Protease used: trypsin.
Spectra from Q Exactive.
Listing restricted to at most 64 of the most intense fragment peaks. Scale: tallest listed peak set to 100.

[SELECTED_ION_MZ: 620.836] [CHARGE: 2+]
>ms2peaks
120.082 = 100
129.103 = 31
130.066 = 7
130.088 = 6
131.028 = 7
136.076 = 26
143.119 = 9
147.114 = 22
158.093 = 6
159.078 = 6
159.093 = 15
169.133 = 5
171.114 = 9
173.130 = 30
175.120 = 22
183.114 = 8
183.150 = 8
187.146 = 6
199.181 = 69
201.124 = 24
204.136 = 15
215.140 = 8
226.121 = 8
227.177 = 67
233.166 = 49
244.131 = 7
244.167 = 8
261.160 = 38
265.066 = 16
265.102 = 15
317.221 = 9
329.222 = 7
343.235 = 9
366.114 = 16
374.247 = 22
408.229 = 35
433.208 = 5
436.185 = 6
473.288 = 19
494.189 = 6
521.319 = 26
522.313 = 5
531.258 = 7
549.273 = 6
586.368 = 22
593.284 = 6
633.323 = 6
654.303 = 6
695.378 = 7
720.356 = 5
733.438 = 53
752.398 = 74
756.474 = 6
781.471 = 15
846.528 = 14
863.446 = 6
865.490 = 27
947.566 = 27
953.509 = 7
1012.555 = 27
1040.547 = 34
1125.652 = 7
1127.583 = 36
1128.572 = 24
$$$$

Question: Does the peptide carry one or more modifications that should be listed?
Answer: No.

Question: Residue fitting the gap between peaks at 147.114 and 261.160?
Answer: Spacing 114.046 -> asparagine (N), residue mass 114.043.

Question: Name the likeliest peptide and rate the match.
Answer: ISSGDFLLFNK
ID confidence: near certain

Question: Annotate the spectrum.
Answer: 120.08 = immonium F; 261.16 = y2; 1127.58 = y10; 408.23 = y3; 1040.55 = y9; 129.10 = y1-18; 173.13 = a2; 521.32 = y4; 201.12 = b2; 374.25 = int FLL; 147.11 = y1; 781.47 = y6; 183.11 = b2-18; 953.51 = y8; 244.13 = y2-17; 130.09 = y1-17; 720.36 = b7

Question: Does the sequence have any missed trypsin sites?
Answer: No missed sites.

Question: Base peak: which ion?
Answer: The m/z 120.082 peak is immonium F, meaning the immonium ion of phenylalanine.

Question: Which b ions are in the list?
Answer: b2 and b7.